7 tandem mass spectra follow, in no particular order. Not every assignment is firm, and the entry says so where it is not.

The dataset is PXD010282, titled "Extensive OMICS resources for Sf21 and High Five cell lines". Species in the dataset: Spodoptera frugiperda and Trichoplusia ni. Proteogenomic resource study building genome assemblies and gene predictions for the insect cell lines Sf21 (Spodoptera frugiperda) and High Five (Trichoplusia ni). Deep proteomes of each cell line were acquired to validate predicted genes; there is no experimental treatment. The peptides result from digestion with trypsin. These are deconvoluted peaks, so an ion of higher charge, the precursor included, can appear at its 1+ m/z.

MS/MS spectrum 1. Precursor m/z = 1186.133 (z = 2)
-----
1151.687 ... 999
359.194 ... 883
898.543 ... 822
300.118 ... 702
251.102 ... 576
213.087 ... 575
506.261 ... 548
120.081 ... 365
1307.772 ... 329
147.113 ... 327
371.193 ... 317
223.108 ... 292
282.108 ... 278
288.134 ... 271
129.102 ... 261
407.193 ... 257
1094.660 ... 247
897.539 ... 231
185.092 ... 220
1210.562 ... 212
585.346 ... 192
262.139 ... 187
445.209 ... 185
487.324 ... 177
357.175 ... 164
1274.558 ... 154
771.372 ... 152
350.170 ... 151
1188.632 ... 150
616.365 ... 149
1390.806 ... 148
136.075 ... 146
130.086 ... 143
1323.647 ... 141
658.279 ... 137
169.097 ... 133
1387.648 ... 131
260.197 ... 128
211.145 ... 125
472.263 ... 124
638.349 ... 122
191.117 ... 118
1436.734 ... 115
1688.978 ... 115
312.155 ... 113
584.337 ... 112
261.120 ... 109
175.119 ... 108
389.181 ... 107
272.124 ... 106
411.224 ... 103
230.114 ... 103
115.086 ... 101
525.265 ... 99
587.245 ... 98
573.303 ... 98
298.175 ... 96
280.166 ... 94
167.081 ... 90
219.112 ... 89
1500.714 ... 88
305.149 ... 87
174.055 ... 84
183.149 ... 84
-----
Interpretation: SYVGVDPSIM(ox)GVGPVPAIENLLK - 90%
PTMs: oxidation on M10 | Elemental formula: C107H175N25O33S | Theoretical neutral mass: 2370.2505 Da | Cleavages seen: 9 of 22 | Measured neutral mass: 2370.251 Da | Termini: one end was not made by the enzyme
Fragment assignments:
-----
1151.687 ... 999 [?]
359.194 ... 883 [?]
898.543 ... 822 [?]
300.118 ... 702 [DPS internal]
251.102 ... 576 [b2]
213.087 ... 575 [?]
506.261 ... 548 [b5]
120.081 ... 365 [?]
1307.772 ... 329 [?]
147.113 ... 327 [y1]
371.193 ... 317 [VGVD internal]
223.108 ... 292 [a2]
282.108 ... 278 [DPS-H2O internal]
288.134 ... 271 [?]
129.102 ... 261 [y1-H2O]
407.193 ... 257 [b4]
1094.660 ... 247 [?]
897.539 ... 231 [y8]
185.092 ... 220 [?]
1210.562 ... 212 [?]
585.346 ... 192 [?]
262.139 ... 187 [?]
445.209 ... 185 [PSIM(ox) internal]
487.324 ... 177 [y4]
357.175 ... 164 [IEN internal]
1274.558 ... 154 [?]
771.372 ... 152 [?]
350.170 ... 151 [b3]
1188.632 ... 150 [?]
616.365 ... 149 [y5]
1390.806 ... 148 [?]
136.075 ... 146 [immonium Y]
130.086 ... 143 [y1-NH3]
1323.647 ... 141 [?]
658.279 ... 137 [?]
169.097 ... 133 [?]
1387.648 ... 131 [?]
260.197 ... 128 [y2]
211.145 ... 125 [?]
472.263 ... 124 [?]
638.349 ... 122 [PAIENL internal]
191.117 ... 118 [?]
1436.734 ... 115 [?]
1688.978 ... 115 [?]
312.155 ... 113 [VDP internal]
584.337 ... 112 [?]
261.120 ... 109 [?]
175.119 ... 108 [?]
389.181 ... 107 [b4-H2O]
272.124 ... 106 [GVD internal]
411.224 ... 103 [PAIE internal]
230.114 ... 103 [?]
115.086 ... 101 [?]
525.265 ... 99 [PAIEN internal]
587.245 ... 98 [?]
573.303 ... 98 [?]
298.175 ... 96 [PSI internal]
280.166 ... 94 [PSI-H2O internal]
167.081 ... 90 [?]
219.112 ... 89 [?]
1500.714 ... 88 [?]
305.149 ... 87 [?]
174.055 ... 84 [?]
183.149 ... 84 [?]
-----

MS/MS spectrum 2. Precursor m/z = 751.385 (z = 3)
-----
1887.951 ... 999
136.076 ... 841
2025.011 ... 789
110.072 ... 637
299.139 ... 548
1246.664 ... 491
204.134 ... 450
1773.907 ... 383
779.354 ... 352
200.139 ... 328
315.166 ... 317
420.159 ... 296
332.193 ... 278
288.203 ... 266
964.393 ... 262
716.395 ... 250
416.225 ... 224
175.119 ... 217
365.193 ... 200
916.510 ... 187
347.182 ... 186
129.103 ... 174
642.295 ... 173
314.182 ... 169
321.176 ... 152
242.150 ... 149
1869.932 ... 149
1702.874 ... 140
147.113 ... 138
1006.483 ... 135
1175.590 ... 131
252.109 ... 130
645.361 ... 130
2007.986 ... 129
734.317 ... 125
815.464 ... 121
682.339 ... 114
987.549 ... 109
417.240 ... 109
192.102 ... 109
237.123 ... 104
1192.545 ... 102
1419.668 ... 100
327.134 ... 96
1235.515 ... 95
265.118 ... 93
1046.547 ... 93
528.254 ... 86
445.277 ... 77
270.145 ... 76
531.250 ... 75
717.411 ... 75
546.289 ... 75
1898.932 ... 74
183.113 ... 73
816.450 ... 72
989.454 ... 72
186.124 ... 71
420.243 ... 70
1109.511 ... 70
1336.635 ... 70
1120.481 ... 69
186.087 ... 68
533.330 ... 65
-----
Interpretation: NLHNAANRN(deam)STAATVAVEELR - 75%; or NLHNAAN(deam)RNSTAATVAVEELR - 10%; or NLHN(deam)AANRNSTAATVAVEELR - 10%
Same sequence; the site is what is uncertain.
Measured neutral mass: 2251.133 Da
Fragment assignments for the first candidate:
-----
1887.951 ... 999 [y18]
136.076 ... 841 [?]
2025.011 ... 789 [y19]
110.072 ... 637 [immonium H]
299.139 ... 548 [?]
1246.664 ... 491 [y12]
204.134 ... 450 [?]
1773.907 ... 383 [y17]
779.354 ... 352 [?]
200.139 ... 328 [a2]
315.166 ... 317 [?]
420.159 ... 296 [?]
332.193 ... 278 [?]
288.203 ... 266 [y2]
964.393 ... 262 [?]
716.395 ... 250 [y6]
416.225 ... 224 [?]
175.119 ... 217 [y1]
365.193 ... 200 [b3]
916.510 ... 187 [y8]
347.182 ... 186 [b3-H2O]
129.103 ... 174 [?]
642.295 ... 173 [?]
314.182 ... 169 [?]
321.176 ... 152 [?]
242.150 ... 149 [?]
1869.932 ... 149 [y18-H2O]
1702.874 ... 140 [y16]
147.113 ... 138 [?]
1006.483 ... 135 [b9]
1175.590 ... 131 [?]
252.109 ... 130 [HN internal]
645.361 ... 130 [y5]
2007.986 ... 129 [y19-NH3]
734.317 ... 125 [?]
815.464 ... 121 [y7]
682.339 ... 114 [?]
987.549 ... 109 [y9]
417.240 ... 109 [?]
192.102 ... 109 [?]
237.123 ... 104 [?]
1192.545 ... 102 [?]
1419.668 ... 100 [b14-H2O]
327.134 ... 96 [?]
1235.515 ... 95 [?]
265.118 ... 93 [?]
1046.547 ... 93 [?]
528.254 ... 86 [?]
445.277 ... 77 [?]
270.145 ... 76 [?]
531.250 ... 75 [?]
717.411 ... 75 [?]
546.289 ... 75 [y4]
1898.932 ... 74 [?]
183.113 ... 73 [?]
816.450 ... 72 [?]
989.454 ... 72 [b9-NH3]
186.124 ... 71 [?]
420.243 ... 70 [?]
1109.511 ... 70 [?]
1336.635 ... 70 [b13]
1120.481 ... 69 [?]
186.087 ... 68 [NA internal]
533.330 ... 65 [?]
-----

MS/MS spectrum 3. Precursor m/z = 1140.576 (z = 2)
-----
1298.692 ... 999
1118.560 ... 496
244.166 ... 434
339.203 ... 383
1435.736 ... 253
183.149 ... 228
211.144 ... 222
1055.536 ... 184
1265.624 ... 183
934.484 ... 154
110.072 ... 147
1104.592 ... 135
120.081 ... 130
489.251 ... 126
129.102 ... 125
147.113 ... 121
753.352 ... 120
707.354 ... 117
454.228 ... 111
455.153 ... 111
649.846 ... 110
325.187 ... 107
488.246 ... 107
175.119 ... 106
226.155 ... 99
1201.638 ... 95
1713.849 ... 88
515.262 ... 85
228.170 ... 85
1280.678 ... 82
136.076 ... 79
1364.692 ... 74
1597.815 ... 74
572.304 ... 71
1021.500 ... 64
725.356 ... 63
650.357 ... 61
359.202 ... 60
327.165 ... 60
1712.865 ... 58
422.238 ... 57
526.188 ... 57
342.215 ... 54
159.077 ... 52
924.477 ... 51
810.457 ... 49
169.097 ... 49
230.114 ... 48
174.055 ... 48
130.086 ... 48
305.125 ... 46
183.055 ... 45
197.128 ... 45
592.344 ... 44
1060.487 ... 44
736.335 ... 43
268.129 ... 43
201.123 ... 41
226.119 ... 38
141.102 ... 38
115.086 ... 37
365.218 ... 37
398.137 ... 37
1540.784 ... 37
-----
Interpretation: SAAPLQN(deam)GGGGAPPGLGGLFAGGMPK - 90%
PTMs: deamidation on N7 | Elemental formula: C100H158N28O31S | Theoretical neutral mass: 2279.1369 Da | Cleavages seen: 13 of 25 | Measured neutral mass: 2279.137 Da
Fragment assignments:
-----
1298.692 ... 999 [y14]
1118.560 ... 496 [?]
244.166 ... 434 [y2]
339.203 ... 383 [PLQ internal]
1435.736 ... 253 [?]
183.149 ... 228 [?]
211.144 ... 222 [?]
1055.536 ... 184 [?]
1265.624 ... 183 [?]
934.484 ... 154 [y10]
110.072 ... 147 [?]
1104.592 ... 135 [y12]
120.081 ... 130 [immonium F]
489.251 ... 126 [y5]
129.102 ... 125 [y1-H2O]
147.113 ... 121 [y1]
753.352 ... 120 [?]
707.354 ... 117 [y7]
454.228 ... 111 [PLQN(deam) internal]
455.153 ... 111 [?]
649.846 ... 110 [y14^2+]
325.187 ... 107 [PGLG internal]
488.246 ... 107 [?]
175.119 ... 106 [?]
226.155 ... 99 [y2-H2O]
1201.638 ... 95 [y13]
1713.849 ... 88 [?]
515.262 ... 85 [?]
228.170 ... 85 [?]
1280.678 ... 82 [?]
136.076 ... 79 [?]
1364.692 ... 74 [?]
1597.815 ... 74 [y19]
572.304 ... 71 [?]
1021.500 ... 64 [?]
725.356 ... 63 [?]
650.357 ... 61 [?]
359.202 ... 60 [?]
327.165 ... 60 [b4]
1712.865 ... 58 [?]
422.238 ... 57 [b5-H2O]
526.188 ... 57 [?]
342.215 ... 54 [?]
159.077 ... 52 [b2]
924.477 ... 51 [?]
810.457 ... 49 [?]
169.097 ... 49 [?]
230.114 ... 48 [b3]
174.055 ... 48 [?]
130.086 ... 48 [y1-NH3]
305.125 ... 46 [?]
183.055 ... 45 [?]
197.128 ... 45 [?]
592.344 ... 44 [?]
1060.487 ... 44 [?]
736.335 ... 43 [?]
268.129 ... 43 [?]
201.123 ... 41 [?]
226.119 ... 38 [GAP internal]
141.102 ... 38 [?]
115.086 ... 37 [?]
365.218 ... 37 [PPGL internal]
398.137 ... 37 [?]
1540.784 ... 37 [y18]
-----

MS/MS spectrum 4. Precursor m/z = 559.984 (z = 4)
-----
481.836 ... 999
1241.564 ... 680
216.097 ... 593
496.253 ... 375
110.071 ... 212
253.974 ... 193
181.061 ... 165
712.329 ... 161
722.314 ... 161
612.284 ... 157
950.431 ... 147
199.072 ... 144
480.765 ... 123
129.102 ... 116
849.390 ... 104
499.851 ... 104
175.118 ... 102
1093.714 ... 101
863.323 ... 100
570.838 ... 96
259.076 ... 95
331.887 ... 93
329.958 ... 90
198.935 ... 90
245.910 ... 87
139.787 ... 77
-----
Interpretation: SQM(ox)SQESSDGPHTHSEGTYR - 90%
PTMs: oxidation on M3 | Elemental formula: C88H133N29O38S | Theoretical neutral mass: 2235.9087 Da | Cleavages seen: 8 of 19 | Measured neutral mass: 2235.907 Da | Termini: one end was not made by the enzyme
Fragment assignments:
-----
481.836 ... 999 [?]
1241.564 ... 680 [y11]
216.097 ... 593 [b2]
496.253 ... 375 [y4]
110.071 ... 212 [immonium H]
253.974 ... 193 [?]
181.061 ... 165 [?]
712.329 ... 161 [y6]
722.314 ... 161 [y13^2+]
612.284 ... 157 [y11-H2O^2+]
950.431 ... 147 [y8]
199.072 ... 144 [b2-NH3]
480.765 ... 123 [?]
129.102 ... 116 [?]
849.390 ... 104 [y7]
499.851 ... 104 [?]
175.118 ... 102 [y1]
1093.714 ... 101 [?]
863.323 ... 100 [b8-H2O]
570.838 ... 96 [?]
259.076 ... 95 [?]
331.887 ... 93 [?]
329.958 ... 90 [?]
198.935 ... 90 [?]
245.910 ... 87 [?]
139.787 ... 77 [?]
-----

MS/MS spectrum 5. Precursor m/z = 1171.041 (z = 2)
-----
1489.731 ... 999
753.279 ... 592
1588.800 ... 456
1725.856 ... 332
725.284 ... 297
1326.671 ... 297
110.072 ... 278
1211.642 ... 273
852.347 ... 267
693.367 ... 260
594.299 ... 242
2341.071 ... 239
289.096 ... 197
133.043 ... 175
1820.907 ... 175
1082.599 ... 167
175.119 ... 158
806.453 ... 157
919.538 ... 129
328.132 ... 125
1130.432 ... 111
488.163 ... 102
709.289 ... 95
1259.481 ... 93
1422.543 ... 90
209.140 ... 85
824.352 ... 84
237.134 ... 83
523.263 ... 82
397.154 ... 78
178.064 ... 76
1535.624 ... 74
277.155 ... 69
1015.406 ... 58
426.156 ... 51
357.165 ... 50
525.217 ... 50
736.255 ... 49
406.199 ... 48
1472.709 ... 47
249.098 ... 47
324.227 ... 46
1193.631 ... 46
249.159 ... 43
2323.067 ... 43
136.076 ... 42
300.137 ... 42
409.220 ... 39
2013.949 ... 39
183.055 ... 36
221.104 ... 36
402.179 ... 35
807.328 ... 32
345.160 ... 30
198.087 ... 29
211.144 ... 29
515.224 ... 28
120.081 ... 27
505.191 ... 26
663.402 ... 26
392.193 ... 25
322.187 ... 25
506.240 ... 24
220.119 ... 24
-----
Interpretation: C(pyrocam)AIC(cam)QHVYDEYLIVANSFR - 70%
Measured neutral mass: 2340.067 Da
Fragment assignments:
-----
1489.731 ... 999 [y12]
753.279 ... 592 [b6]
1588.800 ... 456 [y13]
1725.856 ... 332 [y14]
725.284 ... 297 [a6]
1326.671 ... 297 [y11]
110.072 ... 278 [immonium H]
1211.642 ... 273 [y10]
852.347 ... 267 [b7]
693.367 ... 260 [y6]
594.299 ... 242 [y5]
2341.071 ... 239 [parent]
289.096 ... 197 [C(cam)Q internal]
133.043 ... 175 [immonium C(cam)]
1820.907 ... 175 [?]
1082.599 ... 167 [y9]
175.119 ... 158 [y1]
806.453 ... 157 [y7]
919.538 ... 129 [y8]
328.132 ... 125 [b3]
1130.432 ... 111 [b9]
488.163 ... 102 [b4]
709.289 ... 95 [?]
1259.481 ... 93 [b10]
1422.543 ... 90 [b11]
209.140 ... 85 [HV-CO internal]
824.352 ... 84 [a7]
237.134 ... 83 [HV internal]
523.263 ... 82 [y4]
397.154 ... 78 [?]
178.064 ... 76 [?]
1535.624 ... 74 [b12]
277.155 ... 69 [YL internal]
1015.406 ... 58 [b8]
426.156 ... 51 [C(cam)QH internal]
357.165 ... 50 [?]
525.217 ... 50 [?]
736.255 ... 49 [b6-NH3]
406.199 ... 48 [EYL internal]
1472.709 ... 47 [y12-NH3]
249.098 ... 47 [?]
324.227 ... 46 [?]
1193.631 ... 46 [y10-H2O]
249.159 ... 43 [YL-CO internal]
2323.067 ... 43 [?]
136.076 ... 42 [immonium Y]
300.137 ... 42 [a3]
409.220 ... 39 [y3]
2013.949 ... 39 [y16]
183.055 ... 36 [?]
221.104 ... 36 [?]
402.179 ... 35 [IC(cam)Q internal]
807.328 ... 32 [?]
345.160 ... 30 [AIC(cam) internal]
198.087 ... 29 [?]
211.144 ... 29 [?]
515.224 ... 28 [HVYD internal]
120.081 ... 27 [immonium F]
505.191 ... 26 [?]
663.402 ... 26 [?]
392.193 ... 25 [y3-NH3]
322.187 ... 25 [y2]
506.240 ... 24 [y4-NH3]
220.119 ... 24 [?]
-----

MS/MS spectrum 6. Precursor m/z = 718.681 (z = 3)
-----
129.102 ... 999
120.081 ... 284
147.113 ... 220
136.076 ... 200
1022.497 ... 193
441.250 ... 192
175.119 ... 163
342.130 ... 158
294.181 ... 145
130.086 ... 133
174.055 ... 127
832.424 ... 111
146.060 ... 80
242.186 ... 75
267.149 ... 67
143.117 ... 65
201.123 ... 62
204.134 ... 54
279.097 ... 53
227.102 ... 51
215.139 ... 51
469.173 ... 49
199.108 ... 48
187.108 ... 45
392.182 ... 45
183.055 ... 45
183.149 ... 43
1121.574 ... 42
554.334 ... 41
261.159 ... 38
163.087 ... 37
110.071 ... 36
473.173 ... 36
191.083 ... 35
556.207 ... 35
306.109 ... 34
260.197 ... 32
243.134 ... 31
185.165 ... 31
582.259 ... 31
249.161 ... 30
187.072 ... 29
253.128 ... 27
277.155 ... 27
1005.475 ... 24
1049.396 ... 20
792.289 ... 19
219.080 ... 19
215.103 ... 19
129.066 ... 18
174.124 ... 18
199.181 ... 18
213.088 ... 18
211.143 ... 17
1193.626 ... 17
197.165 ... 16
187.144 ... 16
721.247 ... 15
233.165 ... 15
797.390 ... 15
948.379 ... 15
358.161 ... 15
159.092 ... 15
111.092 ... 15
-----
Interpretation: IKPEDMTM(ox)AVW(kyn)DYIFFK - 80%; or IKPEDM(ox)TMAVW(kyn)DYIFFK - 10%
Same sequence; the site is what is uncertain.
Measured neutral mass: 2153.021 Da
Fragment assignments for the first candidate:
-----
129.102 ... 999 [y1-H2O]
120.081 ... 284 [immonium F]
147.113 ... 220 [y1]
136.076 ... 200 [immonium Y]
1022.497 ... 193 [y7]
441.250 ... 192 [y3]
175.119 ... 163 [?]
342.130 ... 158 [PED internal]
294.181 ... 145 [y2]
130.086 ... 133 [y1-NH3]
174.055 ... 127 [?]
832.424 ... 111 [y6]
146.060 ... 80 [?]
242.186 ... 75 [b2]
267.149 ... 67 [?]
143.117 ... 65 [?]
201.123 ... 62 [?]
204.134 ... 54 [?]
279.097 ... 53 [?]
227.102 ... 51 [?]
215.139 ... 51 [?]
469.173 ... 49 [W(kyn)DY internal]
199.108 ... 48 [?]
187.108 ... 45 [?]
392.182 ... 45 [DYI internal]
183.055 ... 45 [?]
183.149 ... 43 [?]
1121.574 ... 42 [y8]
554.334 ... 41 [y4]
261.159 ... 38 [?]
163.087 ... 37 [?]
110.071 ... 36 [?]
473.173 ... 36 [PEDM internal]
191.083 ... 35 [?]
556.207 ... 35 [?]
306.109 ... 34 [?]
260.197 ... 32 [?]
243.134 ... 31 [?]
185.165 ... 31 [?]
582.259 ... 31 [W(kyn)DYI internal]
249.161 ... 30 [?]
187.072 ... 29 [?]
253.128 ... 27 [?]
277.155 ... 27 [y2-NH3]
1005.475 ... 24 [y7-NH3]
1049.396 ... 20 [?]
792.289 ... 19 [?]
219.080 ... 19 [?]
215.103 ... 19 [?]
129.066 ... 18 [?]
174.124 ... 18 [?]
199.181 ... 18 [?]
213.088 ... 18 [?]
211.143 ... 17 [?]
1193.626 ... 17 [?]
197.165 ... 16 [?]
187.144 ... 16 [?]
721.247 ... 15 [?]
233.165 ... 15 [?]
797.390 ... 15 [b7-H2O]
948.379 ... 15 [?]
358.161 ... 15 [?]
159.092 ... 15 [immonium W]
111.092 ... 15 [?]
-----

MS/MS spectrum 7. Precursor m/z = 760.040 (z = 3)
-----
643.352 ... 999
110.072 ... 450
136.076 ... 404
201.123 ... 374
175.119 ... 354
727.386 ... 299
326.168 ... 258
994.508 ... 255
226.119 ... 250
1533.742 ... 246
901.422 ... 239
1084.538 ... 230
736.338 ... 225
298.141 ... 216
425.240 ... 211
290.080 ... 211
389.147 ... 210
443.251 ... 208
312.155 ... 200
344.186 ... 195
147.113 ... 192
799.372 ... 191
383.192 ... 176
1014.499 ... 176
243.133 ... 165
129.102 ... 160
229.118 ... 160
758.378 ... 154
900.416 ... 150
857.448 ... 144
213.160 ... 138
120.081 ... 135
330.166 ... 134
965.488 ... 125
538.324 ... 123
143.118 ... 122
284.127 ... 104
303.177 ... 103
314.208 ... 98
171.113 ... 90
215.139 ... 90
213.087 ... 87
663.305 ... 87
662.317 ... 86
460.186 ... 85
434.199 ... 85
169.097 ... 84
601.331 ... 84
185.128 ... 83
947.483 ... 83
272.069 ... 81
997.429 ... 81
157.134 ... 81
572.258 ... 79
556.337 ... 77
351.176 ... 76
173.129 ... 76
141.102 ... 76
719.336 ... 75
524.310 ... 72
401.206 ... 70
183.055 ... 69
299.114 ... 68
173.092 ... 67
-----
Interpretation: DITAIETPGEDAVHTPVNNQR at M+1 - 90%
PTMs: none | Elemental formula: C95H153N29O36 | Theoretical neutral mass: 2276.1033 Da | Cleavages seen: 8 of 20 | Measured neutral mass: 2277.098 Da (M+1 peak)
Fragment assignments:
-----
643.352 ... 999 [?]
110.072 ... 450 [immonium H]
136.076 ... 404 [?]
201.123 ... 374 [a2]
175.119 ... 354 [y1]
727.386 ... 299 [y6]
326.168 ... 258 [?]
994.508 ... 255 [?]
226.119 ... 250 [?]
1533.742 ... 246 [y14]
901.422 ... 239 [?]
1084.538 ... 230 [?]
736.338 ... 225 [?]
298.141 ... 216 [?]
425.240 ... 211 [?]
290.080 ... 211 [?]
389.147 ... 210 [?]
443.251 ... 208 [?]
312.155 ... 200 [b3-H2O]
344.186 ... 195 [?]
147.113 ... 192 [?]
799.372 ... 191 [?]
383.192 ... 176 [b4-H2O]
1014.499 ... 176 [?]
243.133 ... 165 [?]
129.102 ... 160 [?]
229.118 ... 160 [b2]
758.378 ... 154 [y14-H2O^2+]
900.416 ... 150 [?]
857.448 ... 144 [?]
213.160 ... 138 [?]
120.081 ... 135 [?]
330.166 ... 134 [b3]
965.488 ... 125 [y8]
538.324 ... 123 [?]
143.118 ... 122 [?]
284.127 ... 104 [?]
303.177 ... 103 [y2]
314.208 ... 98 [?]
171.113 ... 90 [?]
215.139 ... 90 [?]
213.087 ... 87 [?]
663.305 ... 87 [?]
662.317 ... 86 [?]
460.186 ... 85 [?]
434.199 ... 85 [?]
169.097 ... 84 [?]
601.331 ... 84 [?]
185.128 ... 83 [?]
947.483 ... 83 [y8-H2O]
272.069 ... 81 [?]
997.429 ... 81 [?]
157.134 ... 81 [?]
572.258 ... 79 [?]
556.337 ... 77 [?]
351.176 ... 76 [?]
173.129 ... 76 [?]
141.102 ... 76 [?]
719.336 ... 75 [?]
524.310 ... 72 [?]
401.206 ... 70 [b4]
183.055 ... 69 [?]
299.114 ... 68 [?]
173.092 ... 67 [?]
-----